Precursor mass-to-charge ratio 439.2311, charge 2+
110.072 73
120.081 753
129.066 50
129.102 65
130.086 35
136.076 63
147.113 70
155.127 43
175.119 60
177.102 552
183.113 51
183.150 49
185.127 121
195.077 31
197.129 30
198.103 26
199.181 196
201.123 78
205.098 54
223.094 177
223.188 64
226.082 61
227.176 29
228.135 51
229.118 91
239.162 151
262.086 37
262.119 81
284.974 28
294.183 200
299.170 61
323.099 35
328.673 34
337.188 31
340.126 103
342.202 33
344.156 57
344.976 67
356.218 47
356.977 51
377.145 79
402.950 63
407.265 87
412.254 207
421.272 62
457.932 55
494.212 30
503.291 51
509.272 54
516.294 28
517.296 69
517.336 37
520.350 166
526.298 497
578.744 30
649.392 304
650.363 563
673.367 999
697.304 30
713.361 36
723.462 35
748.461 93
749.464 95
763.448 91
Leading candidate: GFFNLNR(+10.01)
Estimated probability: 99%
PTMs: a heavy SILAC label on R7
Formula: C34[13C]6H58N8[15N]4O10
Error: -0.6 ppm
Matched intensity: 46%
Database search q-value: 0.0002
Protein match: Unconventional myosin-XVIIIa (MYO18A, Q92614)
Precursor neutral mass: 876.448 Da
Annotated peaks: 673.37 = y5; 120.08 = Imm-F; 177.10 = a2; 526.30 = y4; 412.25 = y3; 185.13 = y1; 262.12 = FN internal; 299.17 = y2; 205.10 = b2; 509.27 = y4-NH3; 228.14 = NL internal; 328.67 = y5-NH3^2; 337.19 = y5^2

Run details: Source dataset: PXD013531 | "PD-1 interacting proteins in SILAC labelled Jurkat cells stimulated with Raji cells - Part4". The sample under study is from Homo sapiens. Sample conditions: strain: Jurkat T cells with heavy-labelled Raji B cells; material: PD-1-OST affinity-purified complexes from cell lysate; extract: Strep-Tactin affinity purification. Protease: trypsin. Acquisition was done on Orbitrap Fusion Lumos. Note that fragments of known charge are reported as if singly charged.